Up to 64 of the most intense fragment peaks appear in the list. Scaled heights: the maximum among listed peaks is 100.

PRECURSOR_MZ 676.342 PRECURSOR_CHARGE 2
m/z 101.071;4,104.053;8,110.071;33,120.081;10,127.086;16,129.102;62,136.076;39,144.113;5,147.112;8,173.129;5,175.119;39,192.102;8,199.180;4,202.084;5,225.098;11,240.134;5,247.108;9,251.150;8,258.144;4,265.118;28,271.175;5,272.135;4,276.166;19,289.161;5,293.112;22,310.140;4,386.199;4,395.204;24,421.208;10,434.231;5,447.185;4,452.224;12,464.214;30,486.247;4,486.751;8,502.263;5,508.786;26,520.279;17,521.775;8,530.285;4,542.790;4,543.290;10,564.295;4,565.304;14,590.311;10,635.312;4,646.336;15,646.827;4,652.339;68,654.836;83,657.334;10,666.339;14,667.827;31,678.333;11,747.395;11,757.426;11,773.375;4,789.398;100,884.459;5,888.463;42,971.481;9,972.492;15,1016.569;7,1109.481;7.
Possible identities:
- [Carbamyl]-YEKVHSIYNR | confident, 99%
Modified residues: carbamylation on the N-terminus
Molecular formula: C60H90N18O18
Calculated monoisotopic mass: 1350.6680 Da
Matched intensity: 50%
Neutral mass: 1350.669 Da
Order not fixed by the main ion series: Y1-E2
Interpreted peaks: 789.398 = y6, 652.339 = y5, 888.463 = y7, 175.119 = y1, 136.076 = Y immonium, 110.071 = H immonium, 667.827 = precursor-NH3^2, 464.214 = b3, 508.786 = y8^2, 395.204 = y6^2, 565.304 = y4, 452.224 = y3, 225.098 = internal-HS, 1016.569 = y8, 240.134 = internal-EK-H2O, 289.161 = y2, 447.185 = b3-NH3, 272.135 = y2-NH3, 386.199 = y6-H2O^2, 635.312 = y5-NH3, 258.144 = internal-EK, 564.295 = y9-H2O^2

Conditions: The sample analysed here came from Homo sapiens. Experimental condition: strain: LoVo. The protein sample was treated with trypsin for digestion. Fragmentation used: HCD.